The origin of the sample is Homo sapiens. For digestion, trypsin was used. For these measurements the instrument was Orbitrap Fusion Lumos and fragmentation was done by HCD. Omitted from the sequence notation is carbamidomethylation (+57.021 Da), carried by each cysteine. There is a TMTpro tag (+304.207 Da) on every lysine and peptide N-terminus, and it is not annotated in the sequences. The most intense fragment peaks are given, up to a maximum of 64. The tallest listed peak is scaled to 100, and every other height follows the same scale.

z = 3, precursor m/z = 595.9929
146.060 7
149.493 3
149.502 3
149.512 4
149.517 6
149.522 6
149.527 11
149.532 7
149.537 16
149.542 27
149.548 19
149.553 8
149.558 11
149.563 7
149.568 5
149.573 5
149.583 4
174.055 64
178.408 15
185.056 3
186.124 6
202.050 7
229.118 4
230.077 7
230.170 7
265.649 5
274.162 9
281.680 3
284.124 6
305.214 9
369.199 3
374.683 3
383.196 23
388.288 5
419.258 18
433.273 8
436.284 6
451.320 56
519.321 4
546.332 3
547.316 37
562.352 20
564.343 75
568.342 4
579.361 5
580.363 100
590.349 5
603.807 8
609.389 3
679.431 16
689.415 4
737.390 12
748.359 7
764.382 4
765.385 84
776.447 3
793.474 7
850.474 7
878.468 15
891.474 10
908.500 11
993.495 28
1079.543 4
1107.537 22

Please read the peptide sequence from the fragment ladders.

The precursor ion at m/z 595.9929 carries charge 3+, so its neutral mass is 1784.957 Da.

y ladder (C-terminus first), start = water + proton (19.018):
y1 451.320: +432.302 = K(+304.21)
y2 580.363: +129.043 = E
y3 679.431: +99.068 = V
y4 793.474: +114.043 = N
y5 908.500: +115.026 = D
How far from the last y ion to MH+? 877.46 = a stretch of undetermined residues

Here is the b series, read from the N-terminus and starting from a proton (1.007):
b1 419.258: +418.251 = N with the terminal +304.21
b2 547.316: +128.058 = Q
b(n) 765.385: +218.069 = a gap that could be A + M(+15.99), or M + S
b(n) 878.468: +113.083 = L/I
b(n) 993.495: +115.027 = D
b(n) 1107.537: +114.042 = N
Last b ion to MH+ minus water: 660.42 = a stretch of undetermined residues

These singly charged ions give only part of the sequence: NQ[gap 218.069]LDNVEK. Each L may be isoleucine.

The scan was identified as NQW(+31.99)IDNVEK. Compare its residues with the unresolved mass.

- W(+31.99): calculated 218.069, observed 218.069
Peptide mass: 1784.955 Da (calculated).

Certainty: 0.90
Annotated peaks: 580.363 [y2], 765.385 [b3], 451.320 [y1], 547.316 [b2], 993.495 [b5], 1107.537 [b6], 562.352 [y2-H2O], 419.258 [b1], 679.431 [y3], 878.468 [b4], 737.390 [a3], 908.500 [y5], 891.474 [y5-NH3], 305.214 [intact tag], 793.474 [y4], 850.474 [a4], 230.077 [int DN], 748.359 [b3-NH3], 519.321 [a2], 1079.543 [a6], 229.118 [int ID], 776.447 [y4-NH3], 281.680 [y2-H2O++]